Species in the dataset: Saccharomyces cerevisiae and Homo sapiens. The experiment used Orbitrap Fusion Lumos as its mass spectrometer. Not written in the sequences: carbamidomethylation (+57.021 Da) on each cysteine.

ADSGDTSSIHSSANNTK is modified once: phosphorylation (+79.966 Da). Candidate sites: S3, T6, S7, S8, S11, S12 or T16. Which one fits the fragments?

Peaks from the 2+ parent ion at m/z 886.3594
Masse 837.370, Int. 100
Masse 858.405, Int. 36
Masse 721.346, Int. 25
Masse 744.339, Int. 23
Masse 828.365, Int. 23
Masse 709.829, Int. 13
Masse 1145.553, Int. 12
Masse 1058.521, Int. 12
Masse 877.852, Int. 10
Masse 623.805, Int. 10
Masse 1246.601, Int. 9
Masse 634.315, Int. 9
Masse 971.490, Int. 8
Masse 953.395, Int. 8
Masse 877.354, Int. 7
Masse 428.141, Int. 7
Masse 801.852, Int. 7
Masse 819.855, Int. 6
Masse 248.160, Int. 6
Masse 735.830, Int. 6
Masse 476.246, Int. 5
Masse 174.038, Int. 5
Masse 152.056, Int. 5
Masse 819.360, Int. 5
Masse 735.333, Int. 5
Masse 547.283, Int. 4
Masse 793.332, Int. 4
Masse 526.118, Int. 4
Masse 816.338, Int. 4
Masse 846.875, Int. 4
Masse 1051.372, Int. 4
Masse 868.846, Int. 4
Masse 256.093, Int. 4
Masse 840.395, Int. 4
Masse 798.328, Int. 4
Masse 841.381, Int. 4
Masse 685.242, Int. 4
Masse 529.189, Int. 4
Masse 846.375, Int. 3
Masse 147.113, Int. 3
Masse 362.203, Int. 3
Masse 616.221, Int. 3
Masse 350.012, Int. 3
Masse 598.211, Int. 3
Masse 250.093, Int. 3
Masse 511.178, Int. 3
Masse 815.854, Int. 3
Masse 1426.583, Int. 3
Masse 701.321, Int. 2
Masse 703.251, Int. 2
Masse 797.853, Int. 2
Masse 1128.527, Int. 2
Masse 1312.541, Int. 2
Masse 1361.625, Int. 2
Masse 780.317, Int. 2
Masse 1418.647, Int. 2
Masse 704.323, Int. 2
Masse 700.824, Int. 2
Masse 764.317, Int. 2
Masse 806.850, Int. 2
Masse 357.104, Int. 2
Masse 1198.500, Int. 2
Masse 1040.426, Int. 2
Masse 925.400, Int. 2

The site turns out to be S3: ADS(ph)GDTSSIHSSANNTK. Compatible with y12²⁺ at 623.805, y14²⁺ at 709.829 and y12 at 1246.601: S3. Not compatible: T6. Compatible with y12²⁺ at 623.805, y14²⁺ at 709.829 and y11 at 1145.553: S3. Not compatible: S7. What is seen for y14²⁺ at 709.829, y10 at 1058.521 and y11 at 1145.553 fits S3 and does not fit S8.

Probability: 99%
Fragment annotation: 837.370 (precursor-H3PO4²⁺), 858.405 (y8), 721.346 (y7), 744.339 (y15-H3PO4²⁺), 709.829 (y14²⁺), 1145.553 (y11), 1058.521 (y10), 877.852 (precursor-NH3²⁺), 623.805 (y12²⁺), 1246.601 (y12), 634.315 (y6), 971.490 (y9), 953.395 (b10-H3PO4), 877.354 (precursor-H2O²⁺), 428.141 (b5-H3PO4), 801.852 (y16-H3PO4²⁺), 248.160 (y2), 476.246 (y4), 547.283 (y5), 793.332 (y15²⁺), 526.118 (b5), 816.338 (b9-H3PO4), 1051.372 (b10), 256.093 (b3-H3PO4), 840.395 (y8-H2O), 841.381 (y8-NH3), 529.189 (b6-H3PO4), 147.113 (y1), 362.203 (y3), 616.221 (b7-H3PO4), 1426.583 (b15-H3PO4), 701.321 (y14-NH3²⁺), 703.251 (b8-H3PO4), 1128.527 (y11-NH3), 1312.541 (b14-H3PO4), 1361.625 (y13), 1418.647 (y14), 704.323 (y7-NH3), 700.824 (y14-H2O²⁺), 764.317 (b16-H3PO4²⁺), 1198.500 (b13-H3PO4), 1040.426 (b11-H3PO4)